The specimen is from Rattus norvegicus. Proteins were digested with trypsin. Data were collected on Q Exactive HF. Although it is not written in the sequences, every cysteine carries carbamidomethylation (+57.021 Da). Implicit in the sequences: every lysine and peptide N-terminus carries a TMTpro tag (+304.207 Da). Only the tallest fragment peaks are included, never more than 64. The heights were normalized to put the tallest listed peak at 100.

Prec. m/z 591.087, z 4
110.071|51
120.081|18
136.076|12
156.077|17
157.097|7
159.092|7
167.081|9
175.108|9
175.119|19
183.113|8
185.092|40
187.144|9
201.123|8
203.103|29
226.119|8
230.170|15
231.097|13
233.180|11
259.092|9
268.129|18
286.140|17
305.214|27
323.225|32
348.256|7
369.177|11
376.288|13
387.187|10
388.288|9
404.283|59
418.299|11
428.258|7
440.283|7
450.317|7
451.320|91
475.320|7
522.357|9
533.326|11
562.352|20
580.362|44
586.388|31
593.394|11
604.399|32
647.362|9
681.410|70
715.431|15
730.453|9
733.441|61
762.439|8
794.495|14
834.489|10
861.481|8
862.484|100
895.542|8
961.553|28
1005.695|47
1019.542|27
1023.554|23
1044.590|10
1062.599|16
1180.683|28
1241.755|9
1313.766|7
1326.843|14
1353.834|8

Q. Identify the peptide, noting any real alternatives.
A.
1. VVTEEVTTTTTTITEK, confident

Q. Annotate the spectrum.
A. 451.32 = y1 +K, 580.36 = y2 +E, 681.41 = y3 +T, 794.50 = y4 +I, 895.54 = y5 +T, 404.28 = b1 +V, 604.40 = b3 +VT, 733.44 = b4 +E, 862.48 = b5 +E, 961.55 = b6 +V, 1062.60 = b7 +T, 562.35 = y2-18, 1180.68 = y8-18, 586.39 = b3-18, 715.43 = b4-18, 1044.59 = b7-18, 376.29 = a1, 834.49 = a5, 175.11 = internal-TT-28, 183.11 = internal-VT-18, 185.09 = internal-TT-18, 201.12 = internal-VT, 203.10 = internal-TT, 231.10 = internal-TE, 259.09 = internal-EE, 305.21 = tag ion

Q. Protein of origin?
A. Ankyrin 2 (Ank2, F1M5N3), residues 811 to 826 (shared; other genes: 1).